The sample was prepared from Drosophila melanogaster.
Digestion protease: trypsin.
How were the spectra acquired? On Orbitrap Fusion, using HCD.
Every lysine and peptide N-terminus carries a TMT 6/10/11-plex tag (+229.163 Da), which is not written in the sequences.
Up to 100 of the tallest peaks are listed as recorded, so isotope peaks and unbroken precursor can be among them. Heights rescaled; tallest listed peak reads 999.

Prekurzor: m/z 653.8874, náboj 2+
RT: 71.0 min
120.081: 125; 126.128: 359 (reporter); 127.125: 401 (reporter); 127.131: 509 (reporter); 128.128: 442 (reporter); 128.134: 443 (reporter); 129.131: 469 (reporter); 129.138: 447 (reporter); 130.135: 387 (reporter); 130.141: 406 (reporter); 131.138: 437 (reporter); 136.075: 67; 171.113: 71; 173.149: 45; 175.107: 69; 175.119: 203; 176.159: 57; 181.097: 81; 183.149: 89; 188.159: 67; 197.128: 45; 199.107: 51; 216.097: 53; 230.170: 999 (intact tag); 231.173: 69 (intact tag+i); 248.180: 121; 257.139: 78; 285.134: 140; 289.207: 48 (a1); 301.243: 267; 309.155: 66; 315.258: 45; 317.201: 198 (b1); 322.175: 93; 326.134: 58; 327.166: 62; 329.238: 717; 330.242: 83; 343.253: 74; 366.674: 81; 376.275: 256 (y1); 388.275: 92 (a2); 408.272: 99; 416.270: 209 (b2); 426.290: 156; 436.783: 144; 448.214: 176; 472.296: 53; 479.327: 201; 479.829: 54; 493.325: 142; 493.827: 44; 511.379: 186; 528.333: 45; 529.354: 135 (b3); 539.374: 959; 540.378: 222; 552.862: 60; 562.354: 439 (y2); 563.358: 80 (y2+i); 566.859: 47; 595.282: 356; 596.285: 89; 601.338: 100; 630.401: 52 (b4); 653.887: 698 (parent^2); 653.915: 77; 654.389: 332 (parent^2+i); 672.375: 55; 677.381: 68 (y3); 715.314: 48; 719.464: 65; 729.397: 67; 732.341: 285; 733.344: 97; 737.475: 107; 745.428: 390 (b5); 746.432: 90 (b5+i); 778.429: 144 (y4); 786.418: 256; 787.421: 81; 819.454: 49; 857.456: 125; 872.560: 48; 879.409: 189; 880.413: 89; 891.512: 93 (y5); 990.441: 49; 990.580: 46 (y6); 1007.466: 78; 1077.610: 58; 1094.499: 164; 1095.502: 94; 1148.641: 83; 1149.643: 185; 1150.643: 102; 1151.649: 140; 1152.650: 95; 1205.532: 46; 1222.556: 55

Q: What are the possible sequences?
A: SVITDWK
Confidence: 90%
Alternative assignments: none found
Likely also present: VPIPTQSQFHFSGER/3 at m/z 653.68, with 175.119 is y1; 426.290 is b2; 448.214 is y4; 539.374 is b3; 595.282 is y5; 732.341 is y6; 737.475 is b5; 879.409 is y7; 1007.466 is y8; 1094.499 is y9; 1222.556 is y10